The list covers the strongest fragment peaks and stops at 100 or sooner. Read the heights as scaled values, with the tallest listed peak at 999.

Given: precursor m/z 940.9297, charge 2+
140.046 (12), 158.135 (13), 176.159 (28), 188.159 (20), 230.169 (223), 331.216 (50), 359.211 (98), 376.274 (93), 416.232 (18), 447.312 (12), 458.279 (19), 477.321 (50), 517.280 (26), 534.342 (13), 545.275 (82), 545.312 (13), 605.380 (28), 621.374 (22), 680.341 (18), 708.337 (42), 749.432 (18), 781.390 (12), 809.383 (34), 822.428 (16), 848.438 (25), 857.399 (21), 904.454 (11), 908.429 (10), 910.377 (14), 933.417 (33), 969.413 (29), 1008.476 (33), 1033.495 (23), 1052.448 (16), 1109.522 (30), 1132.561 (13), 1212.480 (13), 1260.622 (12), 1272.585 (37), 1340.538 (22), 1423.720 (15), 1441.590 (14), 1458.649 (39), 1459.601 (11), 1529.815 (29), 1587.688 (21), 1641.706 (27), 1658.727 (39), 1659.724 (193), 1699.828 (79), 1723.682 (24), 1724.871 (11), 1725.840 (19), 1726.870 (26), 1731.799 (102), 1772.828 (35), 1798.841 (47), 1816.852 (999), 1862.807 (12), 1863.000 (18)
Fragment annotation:
376.27 → y1+
477.32 → y2+
605.38 → y3+
359.21 → b1+
416.23 → b2+
545.28 → b3+
708.34 → b4+
809.38 → b5+
969.41 → b6+
1008.48 → y6-CH4SO+
1109.52 → y7-CH4SO+
1272.59 → y8-CH4SO+
1458.65 → y10-CH4SO+
1052.45 → b7-CH4SO+
1212.48 → b8-CH4SO+
1340.54 → b9-CH4SO+
1441.59 → b10-CH4SO+
331.22 → a1+
517.28 → a3+
680.34 → a4+
781.39 → a5+
230.17 → whole tag
Proposed sequence: [TMT6plex]-EGEYTC[Carbamidomethyl]M[Oxidation]C[Carbamidomethyl]QTK[TMT6plex]
ID confidence: 99%
Not ruled out: none close
Error: -3.8 ppm; Matched intensity: 33%; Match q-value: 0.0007; From protein: Kazal-like domain-containing protein (NEMVEDRAFT_v1g205537, A7S1Y8); Residues: 482-492; Neutral mass: 1879.845 Da; Residues whose order the peaks leave open: M7-C8

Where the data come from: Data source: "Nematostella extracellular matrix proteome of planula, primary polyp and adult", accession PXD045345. Sample origin: Nematostella vectensis. Sample details: material: decellularized mesoglea (extracellular matrix). The sample was digested using trypsin. The instrument used was Q Exactive.